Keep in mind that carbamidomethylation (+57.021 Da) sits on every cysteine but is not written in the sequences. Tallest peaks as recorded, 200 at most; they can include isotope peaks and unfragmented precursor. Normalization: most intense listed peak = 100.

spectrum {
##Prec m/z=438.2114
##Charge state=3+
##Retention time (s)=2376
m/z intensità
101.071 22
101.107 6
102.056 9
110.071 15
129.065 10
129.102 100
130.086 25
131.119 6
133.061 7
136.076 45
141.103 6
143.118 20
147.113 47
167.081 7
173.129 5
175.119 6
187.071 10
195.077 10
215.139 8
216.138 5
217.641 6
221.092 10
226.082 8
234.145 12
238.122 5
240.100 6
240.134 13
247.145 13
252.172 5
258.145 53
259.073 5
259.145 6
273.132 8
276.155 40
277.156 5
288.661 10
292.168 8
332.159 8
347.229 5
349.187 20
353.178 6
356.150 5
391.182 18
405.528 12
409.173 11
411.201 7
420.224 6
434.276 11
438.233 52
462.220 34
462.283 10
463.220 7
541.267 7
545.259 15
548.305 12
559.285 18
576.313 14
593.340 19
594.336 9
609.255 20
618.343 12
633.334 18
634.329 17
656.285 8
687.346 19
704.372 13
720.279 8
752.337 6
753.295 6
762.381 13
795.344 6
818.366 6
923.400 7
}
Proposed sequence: KYGLNQM[Oxidation]ADEK
Match probability: 99%
Formula: C55H89N15O20S; Theoretical neutral mass: 1311.6129 Da; Mass error: -0.4 ppm; Source protein: Plasma membrane ATPase 1 (PMA1, P05030); Location: 99-109; Measured neutral mass: 1311.612 Da; Stretches of unproven order: K1-Y2, L4-N5
Peak labels:
101.071: immonium Q
101.107: a(1)
102.056: immonium E
129.102: y(1)-H2O
130.086: y(1)-NH3
136.076: immonium Y
147.113: y(1)
187.071: internal-AD
221.092: internal-YG
258.145: y(2)-H2O
259.145: y(2)-H2O M+1
276.155: y(2)
277.156: y(2) M+1
288.661: b(5)++
292.168: b(2)
332.159: b(3)-NH3
349.187: b(3)
391.182: y(3)
462.220: y(4)
463.220: y(4) M+1
545.259: y(5)-CH4SO
559.285: b(5)-NH3
576.313: b(5)
609.255: y(5)
687.346: b(6)-NH3
704.372: b(6)

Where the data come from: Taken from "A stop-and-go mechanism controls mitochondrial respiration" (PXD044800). Taxonomy: Saccharomyces cerevisiae. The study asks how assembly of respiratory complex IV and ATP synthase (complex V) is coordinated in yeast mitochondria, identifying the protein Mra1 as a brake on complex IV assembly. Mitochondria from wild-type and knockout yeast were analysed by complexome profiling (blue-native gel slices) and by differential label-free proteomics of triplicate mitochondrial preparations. Experimental condition: material: mitochondria. Proteolysis: trypsin. Measurements were performed with Orbitrap Exploris 480 as the instrument.